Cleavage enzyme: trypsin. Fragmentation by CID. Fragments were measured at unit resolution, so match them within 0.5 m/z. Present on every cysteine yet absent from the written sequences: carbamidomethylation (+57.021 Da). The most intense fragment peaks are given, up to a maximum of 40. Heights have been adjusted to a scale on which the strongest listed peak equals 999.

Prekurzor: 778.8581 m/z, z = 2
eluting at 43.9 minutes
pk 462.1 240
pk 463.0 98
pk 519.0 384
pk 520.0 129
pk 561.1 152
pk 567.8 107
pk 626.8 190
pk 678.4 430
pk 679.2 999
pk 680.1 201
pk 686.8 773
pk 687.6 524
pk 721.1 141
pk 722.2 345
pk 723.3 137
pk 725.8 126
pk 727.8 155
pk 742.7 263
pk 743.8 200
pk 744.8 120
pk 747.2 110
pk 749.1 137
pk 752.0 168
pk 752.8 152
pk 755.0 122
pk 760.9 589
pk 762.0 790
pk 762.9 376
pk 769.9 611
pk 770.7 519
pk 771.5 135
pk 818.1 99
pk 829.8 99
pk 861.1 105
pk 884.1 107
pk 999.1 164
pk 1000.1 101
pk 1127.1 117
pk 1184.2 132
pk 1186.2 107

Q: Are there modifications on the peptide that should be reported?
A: No modifications to list.

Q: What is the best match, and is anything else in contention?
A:
1. IATSGQDYCVWEK	99%

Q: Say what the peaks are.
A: 462.1 = y(3) | 463.0 = y(3) iso1 | 561.1 = y(4) | 686.8 = y(11)^2 | 721.1 = y(5) | 722.2 = y(12)^2 | 769.9 = parent-H2O^2 | 818.1 = b(8)-H2O | 884.1 = y(6) | 999.1 = y(7) | 1000.1 = y(7) iso1 | 1127.1 = y(8) | 1184.2 = y(9)

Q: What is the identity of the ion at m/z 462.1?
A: That peak, m/z 462.1, is y(3): the last 3 residues (WEK), charge 1+.

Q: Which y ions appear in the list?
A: y3, y4, y5, y6, y7, y8, y9, y11 and y12.

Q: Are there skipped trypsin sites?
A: None present.